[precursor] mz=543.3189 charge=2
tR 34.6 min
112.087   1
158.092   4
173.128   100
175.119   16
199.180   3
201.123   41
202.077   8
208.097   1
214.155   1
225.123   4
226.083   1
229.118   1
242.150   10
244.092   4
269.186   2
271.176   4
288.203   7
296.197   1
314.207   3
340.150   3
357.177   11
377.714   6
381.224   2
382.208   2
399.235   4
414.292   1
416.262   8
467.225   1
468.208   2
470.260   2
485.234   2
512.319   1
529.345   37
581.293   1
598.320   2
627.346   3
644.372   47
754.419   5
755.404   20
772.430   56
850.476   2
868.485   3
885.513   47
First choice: SLLQDLQLR, probability 99%
Mods: none
Elemental formula: C47H84N14O15
Calculated monoisotopic mass: 1084.6241 Da
Precursor error: -0.7 ppm
Measured neutral mass: 1084.623 Da
Ions assigned:
112.087 → immonium R-NH3
158.092 → y1-NH3
173.128 → a2
175.119 → y1
201.123 → b2
214.155 → int(LQ-CO)
229.118 → int(DL)
242.150 → int(LQ)
244.092 → int(QD)
271.176 → y2-NH3
288.203 → y2
296.197 → b3-H2O
314.207 → b3
357.177 → int(LQD)
377.714 → y6-H2O++
399.235 → y3-NH3
416.262 → y3
470.260 → int(LLQD)
485.234 → int(QDLQ)
512.319 → y4-NH3
529.345 → y4
627.346 → y5-NH3
644.372 → y5
754.419 → y6-H2O
755.404 → y6-NH3
772.430 → y6
868.485 → y7-NH3
885.513 → y7

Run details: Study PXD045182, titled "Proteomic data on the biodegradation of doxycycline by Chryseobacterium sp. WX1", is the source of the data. Taxon: Chryseobacterium sp. P567. Recorded for this sample: strain: WX1; material: cells; time: 24 h; medium: doxycycline degradation medium. The digestion used trypsin. Instrument and fragmentation method: Orbitrap Exploris 480, HCD.